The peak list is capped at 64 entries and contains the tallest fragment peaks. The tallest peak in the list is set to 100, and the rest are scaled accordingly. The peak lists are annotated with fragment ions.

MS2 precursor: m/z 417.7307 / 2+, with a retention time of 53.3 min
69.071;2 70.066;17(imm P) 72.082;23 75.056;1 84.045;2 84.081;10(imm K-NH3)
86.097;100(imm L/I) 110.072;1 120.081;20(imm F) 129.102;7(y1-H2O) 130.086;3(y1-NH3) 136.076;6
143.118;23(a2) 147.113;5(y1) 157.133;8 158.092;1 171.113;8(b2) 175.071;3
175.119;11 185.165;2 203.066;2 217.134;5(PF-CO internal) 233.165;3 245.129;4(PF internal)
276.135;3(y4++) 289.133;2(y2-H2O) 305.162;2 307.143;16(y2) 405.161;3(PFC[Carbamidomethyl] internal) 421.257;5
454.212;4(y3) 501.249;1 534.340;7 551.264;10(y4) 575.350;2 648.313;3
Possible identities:
- GIIPFC[Carbamidomethyl]K (confident, 99%)
Mods: carbamidomethylation on C6
Theoretical neutral mass: 833.4469 Da
Precursor error: -0.1 ppm
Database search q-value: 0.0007
Order not fixed by the main ion series: G1-I2

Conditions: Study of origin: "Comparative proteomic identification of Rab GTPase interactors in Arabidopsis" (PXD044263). Organism: Arabidopsis thaliana. Recorded for this sample: strain: Col-0; material: roots; treatment: naphthyl acetic acid; dose: 5 µM; time: 3 days after treatment (17 days growth); medium: 0.3x Murashige and Skoog, 1% sucrose, liquid; extract: anti-GFP co-immunoprecipitation of crosslinked microsomes. The digestion used trypsin. The mass spectrometer was Q Exactive.